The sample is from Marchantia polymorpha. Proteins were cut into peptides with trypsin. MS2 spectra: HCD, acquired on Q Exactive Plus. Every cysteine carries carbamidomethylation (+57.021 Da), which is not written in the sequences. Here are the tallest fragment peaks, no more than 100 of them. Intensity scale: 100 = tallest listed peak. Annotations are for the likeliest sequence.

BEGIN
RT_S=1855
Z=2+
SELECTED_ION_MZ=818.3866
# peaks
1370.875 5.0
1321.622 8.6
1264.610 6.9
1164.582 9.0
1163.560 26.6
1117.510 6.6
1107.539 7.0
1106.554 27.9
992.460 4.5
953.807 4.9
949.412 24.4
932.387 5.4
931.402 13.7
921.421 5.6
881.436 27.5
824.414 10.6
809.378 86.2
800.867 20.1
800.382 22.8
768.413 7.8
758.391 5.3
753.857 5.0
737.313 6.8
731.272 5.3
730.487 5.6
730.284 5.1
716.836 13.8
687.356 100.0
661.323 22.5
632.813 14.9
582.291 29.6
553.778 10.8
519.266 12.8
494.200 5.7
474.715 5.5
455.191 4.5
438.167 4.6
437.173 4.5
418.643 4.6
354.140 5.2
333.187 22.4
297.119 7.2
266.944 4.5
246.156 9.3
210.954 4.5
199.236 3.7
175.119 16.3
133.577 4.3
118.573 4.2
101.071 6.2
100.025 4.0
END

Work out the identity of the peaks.
175.119 y1
246.156 y2
333.187 y3
519.266 y4
687.356 y6
824.414 y7
881.436 y8
1106.554 y10
553.778 y10++
1163.560 y11
582.291 y11++
1264.610 y12
632.813 y12++
661.323 y13++
753.857 y15++
949.412 b10
1117.510 b12
992.460 y9-NH3
716.836 y14-NH3++
297.119 b3-H2O
354.140 b4-H2O
455.191 b5-H2O
737.313 b8-H2O
931.402 b10-H2O
932.387 b10-NH3
921.421 a10
809.378 precursor-H2O++
101.071 imm(Q)

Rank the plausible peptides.
#1 EGQGTGPQGHPAWSAR	0.99

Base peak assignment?
For m/z 687.356, the assignment is y6: the last 6 residues (PAWSAR), charge 1+.

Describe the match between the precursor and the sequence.
Theory gives m/z 818.3848; the error is then +2.2 ppm.

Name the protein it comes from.
Clp R domain-containing protein (AXG93_1467s1190, A0A176WK36), residues 94 to 109.